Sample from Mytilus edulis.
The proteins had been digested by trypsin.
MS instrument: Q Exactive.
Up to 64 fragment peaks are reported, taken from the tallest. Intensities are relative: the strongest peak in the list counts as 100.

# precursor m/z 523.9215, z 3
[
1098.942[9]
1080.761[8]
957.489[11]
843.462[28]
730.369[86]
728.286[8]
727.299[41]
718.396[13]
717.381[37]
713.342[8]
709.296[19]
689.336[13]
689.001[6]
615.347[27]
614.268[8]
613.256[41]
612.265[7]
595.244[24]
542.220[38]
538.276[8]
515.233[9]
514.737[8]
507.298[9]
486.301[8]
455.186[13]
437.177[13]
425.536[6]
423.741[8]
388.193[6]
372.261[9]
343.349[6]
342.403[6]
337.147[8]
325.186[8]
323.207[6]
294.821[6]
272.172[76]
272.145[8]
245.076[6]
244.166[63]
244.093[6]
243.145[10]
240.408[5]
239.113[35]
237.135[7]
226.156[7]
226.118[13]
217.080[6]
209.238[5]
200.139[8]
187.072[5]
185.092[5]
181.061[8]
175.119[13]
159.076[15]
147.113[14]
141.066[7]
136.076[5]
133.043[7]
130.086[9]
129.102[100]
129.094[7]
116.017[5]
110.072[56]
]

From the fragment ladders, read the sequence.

Precursor m/z 523.9215, charge 3+, neutral mass 1568.743 Da.

The y ions, taken from the C-terminus, build up from water plus a proton (19.018):
y1 147.113: +128.095 = K
y2 244.166: +97.053 = P
y3 372.261: +128.095 = K
y4 486.301: +114.040 = N
y5 615.347: +129.046 = E
y6 730.369: +115.022 = D
y7 843.462: +113.093 = L/I
y8 957.489: +114.027 = N
From the final y ion to the whole peptide (MH+): 612.26 = a stretch of undetermined residues

b ions in order from the N-terminus, measured from a proton (1.007):
b2 239.113: +238.106 = possibly H + T (order not shown)
b4 455.186: +216.073 = possibly D + T, or E + S (order not shown)
b5 542.220: +87.034 = S
b6 613.256: +71.036 = A
b7 727.299: +114.043 = N

Combined: <238.106><216.073>SANLDENKPK. These steps give only the mass of each gap. L is written for L/I.

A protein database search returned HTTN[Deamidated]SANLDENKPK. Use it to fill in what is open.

Gap 238.106 -> HT (238.107)
Gap 216.073 -> TN[Deamidated] (216.075)
Total: 1568.743 Da calculated, 1568.743 Da from the precursor.

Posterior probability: 0.98
Peak annotations:
ion	m/z
y(1)-H2O	129.102
y(6)	730.369
y(2)	244.166
imm H	110.072
b(7)	727.299
b(6)	613.256
b(5)	542.220
b(2)	239.113
y(7)	843.462
y(5)	615.347
b(6)-H2O	595.244
b(7)-H2O	709.296
internal SA	159.076
y(1)	147.113
b(4)	455.186
b(4)-H2O	437.177
y(8)	957.489
internal NK	243.145
y(3)	372.261
y(1)-NH3	130.086
y(4)	486.301
y(6)-NH3	713.342
y(2)-H2O	226.156
internal SA-H2O	141.066
internal TN[Deamidated]	217.080
internal DE	245.076
internal EN	244.093